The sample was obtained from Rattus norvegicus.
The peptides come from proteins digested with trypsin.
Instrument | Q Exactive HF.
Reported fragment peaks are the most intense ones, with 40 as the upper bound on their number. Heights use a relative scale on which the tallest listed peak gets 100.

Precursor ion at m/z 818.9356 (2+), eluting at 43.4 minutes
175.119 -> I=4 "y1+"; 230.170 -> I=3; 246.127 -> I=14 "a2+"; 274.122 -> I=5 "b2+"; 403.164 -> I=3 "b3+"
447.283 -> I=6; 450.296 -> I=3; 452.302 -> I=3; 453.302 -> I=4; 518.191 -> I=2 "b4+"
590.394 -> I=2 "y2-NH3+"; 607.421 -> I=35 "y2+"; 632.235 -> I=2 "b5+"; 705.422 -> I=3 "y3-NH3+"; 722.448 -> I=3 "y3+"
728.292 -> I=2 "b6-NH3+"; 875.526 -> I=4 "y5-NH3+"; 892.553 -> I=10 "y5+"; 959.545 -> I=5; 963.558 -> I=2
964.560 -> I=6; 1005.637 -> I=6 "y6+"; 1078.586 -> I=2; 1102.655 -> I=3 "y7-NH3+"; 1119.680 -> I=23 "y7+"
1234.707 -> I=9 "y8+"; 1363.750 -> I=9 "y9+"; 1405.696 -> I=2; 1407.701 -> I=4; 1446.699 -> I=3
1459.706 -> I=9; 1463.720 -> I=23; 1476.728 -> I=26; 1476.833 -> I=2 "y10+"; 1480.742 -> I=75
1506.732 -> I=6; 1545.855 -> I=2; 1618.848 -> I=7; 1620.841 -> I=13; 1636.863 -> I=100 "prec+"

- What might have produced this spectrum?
  C(cam)LEDNLGIDK(tmtpro)R, high